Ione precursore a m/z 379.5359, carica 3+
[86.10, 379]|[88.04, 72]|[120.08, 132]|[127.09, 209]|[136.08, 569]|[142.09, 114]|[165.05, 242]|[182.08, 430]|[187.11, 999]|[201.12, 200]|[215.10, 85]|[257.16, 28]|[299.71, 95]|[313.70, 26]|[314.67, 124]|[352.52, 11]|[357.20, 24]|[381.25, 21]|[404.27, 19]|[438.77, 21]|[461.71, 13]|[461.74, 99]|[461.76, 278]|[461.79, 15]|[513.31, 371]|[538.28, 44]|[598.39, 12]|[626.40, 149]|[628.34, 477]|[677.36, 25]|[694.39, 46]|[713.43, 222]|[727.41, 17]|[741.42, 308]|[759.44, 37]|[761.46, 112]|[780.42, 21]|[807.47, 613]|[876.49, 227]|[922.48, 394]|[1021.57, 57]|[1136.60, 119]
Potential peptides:
* DVDIRKDLY (0.99)
Mods: none
Molecular formula: C50H81N13O17
Monoisotopic mass: 1135.5873 Da
Precursor mass error: -1.3 ppm
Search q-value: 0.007
Precursor neutral mass: 1135.586 Da
Peak assignments: 182.08 y1+, 538.28 y4+, 694.39 y5+, 807.47 y6+, 922.48 y7+, 461.76 y7++, 1021.57 y8+, 215.10 b2+, 727.41 b6+, 677.36 y5-NH3+, 88.04 a1+, 187.11 a2+, 1136.60 precursor+, 513.31 internal DIRK, 86.10 immonium L/I, 136.08 immonium Y

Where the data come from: The sample material stems from Homo sapiens. Conditions of this sample: extract: MHC class I immunoprecipitated peptides. Digestion: none; peptides measured without protease treatment. The instrument in this experiment was orbitrap.